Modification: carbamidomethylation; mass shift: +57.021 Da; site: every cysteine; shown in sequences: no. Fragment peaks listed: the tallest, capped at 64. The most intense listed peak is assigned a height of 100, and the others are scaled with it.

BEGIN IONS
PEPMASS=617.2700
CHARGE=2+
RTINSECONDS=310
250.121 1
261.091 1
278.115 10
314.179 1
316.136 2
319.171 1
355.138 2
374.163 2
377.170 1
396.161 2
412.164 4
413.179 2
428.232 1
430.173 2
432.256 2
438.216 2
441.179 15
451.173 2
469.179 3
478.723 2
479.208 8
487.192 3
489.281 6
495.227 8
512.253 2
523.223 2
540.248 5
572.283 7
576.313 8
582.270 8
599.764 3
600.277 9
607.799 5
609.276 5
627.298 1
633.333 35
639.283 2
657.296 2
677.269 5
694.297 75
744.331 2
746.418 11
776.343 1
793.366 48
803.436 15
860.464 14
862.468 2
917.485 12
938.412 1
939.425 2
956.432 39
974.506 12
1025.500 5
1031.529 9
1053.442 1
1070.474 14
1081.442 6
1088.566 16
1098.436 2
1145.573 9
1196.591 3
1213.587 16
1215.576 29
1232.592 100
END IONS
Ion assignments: 319.171: y3 +SGR | 479.208: y4 +C | 694.297: y6 +SQ | 793.366: y7 +V | 956.432: y8 +Y | 478.723: y8 2+ | 1070.474: y9 +N | 278.115: b2 +YN | 441.179: b3 +Y | 540.248: b4 +V | 677.269: y6-NH3 | 776.343: y7-NH3 | 938.412: y8-H2O | 1053.442: y9-NH3 | 261.091: b2-NH3 | 523.223: b4-NH3 | 609.276: b5-H2O | 250.121: a2 | 512.253: a4
Putative peptide: YNYVSQCSGR
Assignment confidence: high, 99%
Not ruled out: none close
Mods: only the fixed ones
Calculated monoisotopic mass: 1232.5244 Da
Bonds covered: 6 of 9

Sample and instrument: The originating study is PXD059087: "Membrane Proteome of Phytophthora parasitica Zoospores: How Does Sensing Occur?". Organism(s): Phytophthora nicotianae. The study asks which membrane proteins of Phytophthora parasitica zoospores could mediate environmental sensing, and whether they are polarized between flagella and cell body. Flagella and cell bodies were separated by vortexing, enriched for membrane proteins, gel-fractionated into bands and analysed by label-free LC-MS/MS in four biological replicates per fraction. Recorded for this sample: material: zoospore flagella membrane fraction; time: zoospore stage; medium: V8 liquid medium, then 2% water agar for 7 days, zoospores released in water; extract: membrane-enriched (Mem-PER), SDS-PAGE gel band in-gel tryptic digest. The enzyme used for digestion was trypsin. Instrument of acquisition: timsTOF Pro.